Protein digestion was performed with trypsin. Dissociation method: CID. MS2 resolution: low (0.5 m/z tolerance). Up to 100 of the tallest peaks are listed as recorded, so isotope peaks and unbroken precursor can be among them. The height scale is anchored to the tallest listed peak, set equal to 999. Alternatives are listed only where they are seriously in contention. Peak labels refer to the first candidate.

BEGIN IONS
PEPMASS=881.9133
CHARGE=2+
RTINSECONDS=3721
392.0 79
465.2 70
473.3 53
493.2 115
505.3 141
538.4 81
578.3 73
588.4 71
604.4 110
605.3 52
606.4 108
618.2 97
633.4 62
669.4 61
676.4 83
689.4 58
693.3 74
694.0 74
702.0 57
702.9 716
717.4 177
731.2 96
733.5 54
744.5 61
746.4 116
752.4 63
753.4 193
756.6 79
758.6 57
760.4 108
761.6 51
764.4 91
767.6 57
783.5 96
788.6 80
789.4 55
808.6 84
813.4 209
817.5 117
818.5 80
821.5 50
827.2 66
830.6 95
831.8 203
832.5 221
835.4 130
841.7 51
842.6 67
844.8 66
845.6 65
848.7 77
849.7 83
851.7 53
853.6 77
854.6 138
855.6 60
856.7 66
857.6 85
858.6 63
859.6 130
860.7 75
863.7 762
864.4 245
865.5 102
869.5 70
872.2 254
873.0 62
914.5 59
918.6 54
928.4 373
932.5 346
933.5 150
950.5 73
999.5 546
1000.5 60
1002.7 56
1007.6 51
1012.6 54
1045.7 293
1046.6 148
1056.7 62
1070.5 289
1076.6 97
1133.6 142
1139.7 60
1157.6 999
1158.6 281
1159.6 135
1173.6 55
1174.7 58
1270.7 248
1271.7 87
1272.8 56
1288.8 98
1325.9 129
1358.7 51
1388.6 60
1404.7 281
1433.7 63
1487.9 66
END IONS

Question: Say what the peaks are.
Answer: y4 at 538.4 | y5 at 669.4 | y6 at 756.6 | y7 at 813.4 | y8 at 928.4 | y9 at 999.5 | y10 at 1070.5 | y11 at 1157.6 | y12 at 1270.7 | y13 at 1433.7 | y13(2+) at 717.4 | b4 at 493.2 | b5 at 606.4 | b6 at 693.3 | b7 at 764.4 | b8 at 835.4 | b9 at 950.5 | b10 at 1007.6 | b13 at 1388.6 | b5-18 at 588.4 | b7-18 at 746.4 | b8-18 at 817.5 | b9-18 at 932.5 | b11-18 at 1076.6 | a5 at 578.3 | p-18(2+) at 873.0 | b9-18 13C at 933.5 | y9 13C at 1000.5 | y11 13C at 1158.6 | y12 13C at 1271.7

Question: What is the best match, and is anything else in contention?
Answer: LTDYISAADGSMYLDK (confidence 0.99)

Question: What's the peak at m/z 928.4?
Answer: m/z 928.4 is identified as y8, representing the last 8 residues (DGSMYLDK), charge 1+.

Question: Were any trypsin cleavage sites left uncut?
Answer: None were missed.

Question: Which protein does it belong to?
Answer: Diguanylate cyclase (GGDEF) domain-containing protein (SAMN02745229_01050, A0A1M5WKE3, Butyrivibrio fibrisolvens), residues 595 to 610.